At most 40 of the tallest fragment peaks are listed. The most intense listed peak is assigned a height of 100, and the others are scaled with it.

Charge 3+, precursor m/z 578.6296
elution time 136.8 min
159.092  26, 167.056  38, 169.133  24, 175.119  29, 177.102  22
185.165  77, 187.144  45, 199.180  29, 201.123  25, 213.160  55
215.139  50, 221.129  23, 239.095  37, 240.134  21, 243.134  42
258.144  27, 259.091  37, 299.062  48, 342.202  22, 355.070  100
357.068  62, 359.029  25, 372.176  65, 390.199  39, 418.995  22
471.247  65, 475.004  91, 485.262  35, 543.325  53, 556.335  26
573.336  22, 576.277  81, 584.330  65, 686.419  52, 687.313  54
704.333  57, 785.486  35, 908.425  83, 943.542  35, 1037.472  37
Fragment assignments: 390.199 is y3 +NEK, 576.277 is y4 +W, 704.333 is y5 +Q, 908.425 is y7 +GF, 1037.472 is y8 +E, 213.160 is b2 +VL, 342.202 is b3 +E, 471.247 is b4 +E, 584.330 is b5 +I, 258.144 is y2-H2O, 687.313 is y5-NH3, 185.165 is a2, 556.335 is a5, 372.176 is int. LEE, 485.262 is int. LEEI, 159.092 is imm(W)
Candidate peptides:
  VLEEIIEGFQWNEK (prob. 0.99)
Modifications: none
Chemical formula: C80H120N18O25
Monoisotopic mass: 1732.8672 Da
Matched intensity: 46%
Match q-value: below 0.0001
Protein: A-adding tRNA nucleotidyltransferase (aq_411, O66728)
Protein's organism: Aquifex aeolicus
Measured neutral mass: 1732.867 Da
Order not fixed by the main ion series: V1-L2, G8-F9, N12-K14

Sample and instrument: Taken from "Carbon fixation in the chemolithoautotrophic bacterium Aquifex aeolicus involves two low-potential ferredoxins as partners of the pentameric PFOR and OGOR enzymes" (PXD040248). In terms of species, the sample is from Aquifex aeolicus. Experimental condition: strain: VF5; material: cells; medium: SME mineral medium with thiosulfate under H2/CO2; time: late exponential phase; extract: total protein extract (5% SDS), S-Trap digestion. Proteolysis: trypsin. Acquisition: HCD on Q Exactive.